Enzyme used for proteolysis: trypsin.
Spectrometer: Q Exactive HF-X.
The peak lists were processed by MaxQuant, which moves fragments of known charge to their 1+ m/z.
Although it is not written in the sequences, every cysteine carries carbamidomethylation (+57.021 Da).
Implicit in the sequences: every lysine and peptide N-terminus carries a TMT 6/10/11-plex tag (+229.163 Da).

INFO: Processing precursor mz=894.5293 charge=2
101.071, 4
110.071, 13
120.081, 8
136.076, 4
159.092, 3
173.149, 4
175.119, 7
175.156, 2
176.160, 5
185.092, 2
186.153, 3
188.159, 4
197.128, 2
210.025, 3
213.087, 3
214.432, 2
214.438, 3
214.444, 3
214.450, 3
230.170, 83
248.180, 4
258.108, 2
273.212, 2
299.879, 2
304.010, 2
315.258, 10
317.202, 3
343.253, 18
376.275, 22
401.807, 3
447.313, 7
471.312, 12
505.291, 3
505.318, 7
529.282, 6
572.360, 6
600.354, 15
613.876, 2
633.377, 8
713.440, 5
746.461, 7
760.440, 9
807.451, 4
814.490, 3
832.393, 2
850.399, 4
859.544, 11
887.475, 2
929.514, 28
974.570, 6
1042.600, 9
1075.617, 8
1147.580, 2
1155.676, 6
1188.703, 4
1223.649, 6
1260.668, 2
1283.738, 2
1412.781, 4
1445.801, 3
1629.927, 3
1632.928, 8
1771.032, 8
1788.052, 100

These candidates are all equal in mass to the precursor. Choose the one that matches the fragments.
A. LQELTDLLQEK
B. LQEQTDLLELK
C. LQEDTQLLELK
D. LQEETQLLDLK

A, i.e. LQELTDLLQEK.

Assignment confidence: secure, 99%
Identified fragments:
101.071 immonium Q
230.170 whole tag
315.258 a1
343.253 b1
376.275 y1
471.312 b2
505.318 y2
572.360 a3
600.354 b3
633.377 y3
713.440 b4
746.461 y4
814.490 b5
859.544 y5
929.514 b6
974.570 y6
1042.600 b7
1075.617 y7
1155.676 b8
1188.703 y8
1283.738 b9
1412.781 b10
1445.801 y10
1788.052 parent